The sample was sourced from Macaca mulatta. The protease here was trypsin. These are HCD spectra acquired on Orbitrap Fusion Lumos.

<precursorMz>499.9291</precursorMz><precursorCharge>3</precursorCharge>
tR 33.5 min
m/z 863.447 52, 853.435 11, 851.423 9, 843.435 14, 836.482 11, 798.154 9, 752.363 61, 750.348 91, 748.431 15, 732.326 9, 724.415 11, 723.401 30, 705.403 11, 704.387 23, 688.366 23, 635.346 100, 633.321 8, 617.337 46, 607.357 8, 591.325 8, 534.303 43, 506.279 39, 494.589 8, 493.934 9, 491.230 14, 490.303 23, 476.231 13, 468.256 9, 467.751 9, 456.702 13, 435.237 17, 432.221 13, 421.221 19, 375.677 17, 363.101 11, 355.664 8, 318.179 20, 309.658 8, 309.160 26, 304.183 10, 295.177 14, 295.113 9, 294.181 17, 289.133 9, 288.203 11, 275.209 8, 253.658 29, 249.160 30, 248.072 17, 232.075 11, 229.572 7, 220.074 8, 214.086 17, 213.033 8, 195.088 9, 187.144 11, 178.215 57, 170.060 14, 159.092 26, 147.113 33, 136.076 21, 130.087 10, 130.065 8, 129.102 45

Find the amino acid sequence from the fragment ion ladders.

The precursor is at m/z 499.9291, its charge is 3+, and its neutral mass is 1496.765 Da.

Starting from water plus a proton (19.018), the y series reads from the C-terminus:
y1 147.113: +128.095 = K
y2 275.209: +128.096 = K
y3 435.237: +160.028 = C(+57.02)
y4 506.279: +71.042 = A
y6 750.348: +244.069 = possibly D + E, or M(+15.99) + P
From the final y ion to the full peptide (MH+): 747.42 = a gap, left open

Beginning at a proton (1.007), read the b ions from the N-terminus:
b ion 421.221: +420.214 = a gap, left open
b ion 534.303: +113.082 = L/I
b ion 635.346: +101.043 = T
b ion 748.431: +113.085 = L/I
b ion 863.447: +115.016 = D

The complement of y 506.279 lies 129.05 from b 863.447: E

Combined: [420.214]LTLDEAC[+57.0215]KK. These steps give only the mass of each gap. Read L as L or I.

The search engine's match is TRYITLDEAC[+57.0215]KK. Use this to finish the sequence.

TRY weighs 420.212, for the gap of 420.214.
Whole peptide: calculated 1496.766 Da, measured 1496.765.

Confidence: firm
Explained peaks:
* 147.113 = y1
* 275.209 = y2
* 435.237 = y3
* 506.279 = y4
* 750.348 = y6
* 375.677 = y6++
* 432.221 = y7++
* 421.221 = b3
* 534.303 = b4
* 635.346 = b5
* 318.179 = b5++
* 748.431 = b6
* 863.447 = b7
* 129.102 = y1-H2O
* 130.087 = y1-NH3
* 309.160 = y5-H2O++
* 732.326 = y6-H2O
* 617.337 = b5-H2O
* 607.357 = a5
* 493.934 = p-H2O+++
* 232.075 = int(AC[+57.0215])
* 289.133 = int(C[+57.0215]K)
* 136.076 = immonium Y